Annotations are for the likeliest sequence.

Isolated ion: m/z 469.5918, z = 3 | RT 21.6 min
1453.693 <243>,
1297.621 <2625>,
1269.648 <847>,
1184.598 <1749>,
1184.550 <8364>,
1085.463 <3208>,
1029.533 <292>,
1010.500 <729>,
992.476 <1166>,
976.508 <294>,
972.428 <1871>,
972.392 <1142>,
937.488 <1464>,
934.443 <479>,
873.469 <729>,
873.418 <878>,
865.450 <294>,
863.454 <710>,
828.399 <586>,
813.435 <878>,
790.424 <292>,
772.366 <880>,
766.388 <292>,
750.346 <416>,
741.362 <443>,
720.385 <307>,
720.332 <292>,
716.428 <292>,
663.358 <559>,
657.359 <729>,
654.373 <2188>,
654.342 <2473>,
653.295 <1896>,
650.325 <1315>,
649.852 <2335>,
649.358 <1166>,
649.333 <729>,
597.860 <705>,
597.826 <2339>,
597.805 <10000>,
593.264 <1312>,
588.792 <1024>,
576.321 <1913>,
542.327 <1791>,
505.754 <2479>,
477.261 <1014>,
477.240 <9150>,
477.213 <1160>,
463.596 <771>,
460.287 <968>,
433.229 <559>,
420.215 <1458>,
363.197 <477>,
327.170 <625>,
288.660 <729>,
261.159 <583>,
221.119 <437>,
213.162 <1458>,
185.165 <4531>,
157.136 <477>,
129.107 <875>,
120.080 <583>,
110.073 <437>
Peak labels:
261.159 y2+ +NK
657.359 y6+
1010.500 y9+ +HTD
505.754 y9++
213.162 b2+ +VI
865.450 b8+
433.229 b8++
185.165 a2+
463.596 prec-H2O+++
110.073 H immonium
Sequences that fit:
* VIAIHTDDPLANK: near certain, 99%
Modifications: none | Elemental formula: C62H103N17O20 | Theoretical neutral mass: 1405.7565 Da | Error: -2.1 ppm | Bonds covered: 5 of 12 | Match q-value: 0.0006 | From protein: Inorganic pyrophosphatase (X801_06034, A0A1S8WUM7) | Taxon: Opisthorchis viverrini | Observed mass: 1405.754 Da

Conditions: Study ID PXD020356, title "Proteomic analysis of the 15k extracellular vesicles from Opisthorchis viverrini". The sample originates from Opisthorchis viverrini. Sample conditions: material: extracellular vesicles pelleting at 15,000 g (microvesicles); extract: EV cargo (luminal) proteins. The proteins were cleaved with trypsin. Tandem mass spectra were obtained on TripleTOF 6600.